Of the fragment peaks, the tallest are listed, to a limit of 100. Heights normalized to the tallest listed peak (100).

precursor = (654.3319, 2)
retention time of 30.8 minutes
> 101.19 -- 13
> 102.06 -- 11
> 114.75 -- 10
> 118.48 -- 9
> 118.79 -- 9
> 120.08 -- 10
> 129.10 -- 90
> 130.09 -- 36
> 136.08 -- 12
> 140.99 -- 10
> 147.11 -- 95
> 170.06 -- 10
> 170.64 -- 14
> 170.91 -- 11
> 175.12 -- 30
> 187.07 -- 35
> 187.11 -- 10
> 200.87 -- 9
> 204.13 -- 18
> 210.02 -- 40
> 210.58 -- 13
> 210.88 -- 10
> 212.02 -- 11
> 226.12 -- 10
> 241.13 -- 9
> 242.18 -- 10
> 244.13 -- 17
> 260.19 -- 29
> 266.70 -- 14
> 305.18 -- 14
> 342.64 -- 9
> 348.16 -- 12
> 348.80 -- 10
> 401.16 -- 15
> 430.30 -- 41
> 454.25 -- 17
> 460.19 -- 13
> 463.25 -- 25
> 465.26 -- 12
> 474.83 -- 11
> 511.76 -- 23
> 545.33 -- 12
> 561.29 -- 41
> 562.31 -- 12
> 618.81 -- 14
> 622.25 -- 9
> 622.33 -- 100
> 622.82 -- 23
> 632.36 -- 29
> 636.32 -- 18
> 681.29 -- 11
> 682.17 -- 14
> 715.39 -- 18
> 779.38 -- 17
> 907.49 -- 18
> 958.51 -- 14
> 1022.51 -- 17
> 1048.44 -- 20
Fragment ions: 147.11: y1 +K, 260.19: y2 +I, 430.30: y4 +GL, 545.33: y5 +N(+0.98), 632.36: y6 +S, 779.38: y7 +M(+15.99), 907.49: y8 +K, 454.25: y8(2+), 1022.51: y9 +D, 511.76: y9(2+), 561.29: y10(2+) +V, 618.81: y11(2+) +D, 187.07: b2 +AD, 401.16: b4 +VD, 1048.44: b10, 129.10: y1-H2O, 130.09: y1-NH3, 242.18: y2-H2O, 715.39: y7-CH4SO, 958.51: y9-CH4SO, 622.33: precursor-CH4SO(2+)
Matches:
- ADVDKM(+15.99)SN(+0.98)GLIK - very high
Calculated monoisotopic mass: 1306.6439 Da | Matched intensity: 58% | Bond coverage: 10 of 11 | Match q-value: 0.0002 | Species: Marchantia polymorpha | Order not fixed by the main ion series: G9-L10

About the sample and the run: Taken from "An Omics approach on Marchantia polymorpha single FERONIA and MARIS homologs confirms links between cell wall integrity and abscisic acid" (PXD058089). This sample is of Marchantia polymorpha origin. Sample details: run type: fraction series; material: thallus with rhizoids; pooled conditions: Tak-1, Tak-2, Mpfer-1, Mpmri-1; extract: strong cation exchange fractionation; fraction: SCX fraction 5. The digestion used trypsin. Mass spectrometer: Q Exactive Plus. Fragmentation method: HCD.